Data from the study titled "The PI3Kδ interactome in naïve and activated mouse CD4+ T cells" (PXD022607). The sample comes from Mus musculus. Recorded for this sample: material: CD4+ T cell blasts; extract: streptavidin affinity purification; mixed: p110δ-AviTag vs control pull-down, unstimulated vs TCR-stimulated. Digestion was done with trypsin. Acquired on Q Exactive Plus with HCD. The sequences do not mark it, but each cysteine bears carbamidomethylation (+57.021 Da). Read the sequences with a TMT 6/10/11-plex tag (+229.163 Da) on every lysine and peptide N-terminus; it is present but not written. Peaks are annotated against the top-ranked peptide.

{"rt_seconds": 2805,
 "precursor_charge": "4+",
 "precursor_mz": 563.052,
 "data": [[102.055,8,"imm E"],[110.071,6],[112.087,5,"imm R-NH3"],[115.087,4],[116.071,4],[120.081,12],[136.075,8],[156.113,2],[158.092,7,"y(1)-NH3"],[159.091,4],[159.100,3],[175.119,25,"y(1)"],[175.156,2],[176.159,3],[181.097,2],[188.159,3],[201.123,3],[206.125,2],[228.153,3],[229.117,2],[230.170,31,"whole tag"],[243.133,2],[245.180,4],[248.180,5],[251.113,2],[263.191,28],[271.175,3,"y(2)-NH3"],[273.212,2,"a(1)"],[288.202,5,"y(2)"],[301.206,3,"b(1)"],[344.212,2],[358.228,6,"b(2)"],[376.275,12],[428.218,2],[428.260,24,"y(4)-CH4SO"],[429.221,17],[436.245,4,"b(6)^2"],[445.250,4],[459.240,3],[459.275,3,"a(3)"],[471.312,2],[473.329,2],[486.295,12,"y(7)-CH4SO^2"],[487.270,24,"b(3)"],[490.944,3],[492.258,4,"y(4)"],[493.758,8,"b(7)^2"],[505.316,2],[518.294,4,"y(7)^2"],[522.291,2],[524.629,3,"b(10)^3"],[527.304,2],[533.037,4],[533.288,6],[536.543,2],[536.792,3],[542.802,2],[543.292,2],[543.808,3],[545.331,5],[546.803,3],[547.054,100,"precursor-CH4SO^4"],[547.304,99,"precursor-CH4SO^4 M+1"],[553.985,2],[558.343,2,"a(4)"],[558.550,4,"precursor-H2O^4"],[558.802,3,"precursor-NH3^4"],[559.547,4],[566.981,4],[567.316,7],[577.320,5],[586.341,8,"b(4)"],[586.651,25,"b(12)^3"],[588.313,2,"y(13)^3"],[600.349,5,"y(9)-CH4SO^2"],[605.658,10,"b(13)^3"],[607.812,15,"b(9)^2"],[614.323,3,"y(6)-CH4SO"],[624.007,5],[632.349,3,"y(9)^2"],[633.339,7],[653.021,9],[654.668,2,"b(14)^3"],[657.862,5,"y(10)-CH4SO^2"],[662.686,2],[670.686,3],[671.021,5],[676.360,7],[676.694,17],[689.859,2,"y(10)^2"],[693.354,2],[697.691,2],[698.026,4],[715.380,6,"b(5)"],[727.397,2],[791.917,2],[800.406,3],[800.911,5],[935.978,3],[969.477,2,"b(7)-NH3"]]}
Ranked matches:
1. AGEVERDLDKADGM[Oxidation]IR: confident
Monoisotopic mass: 2248.1887 Da; Intensity explained: 62%; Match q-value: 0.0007; Source protein: Plectin (Plec, Q9QXS1); Taxon: Mus musculus; Stretches of unproven order: L8-D9, A11-D12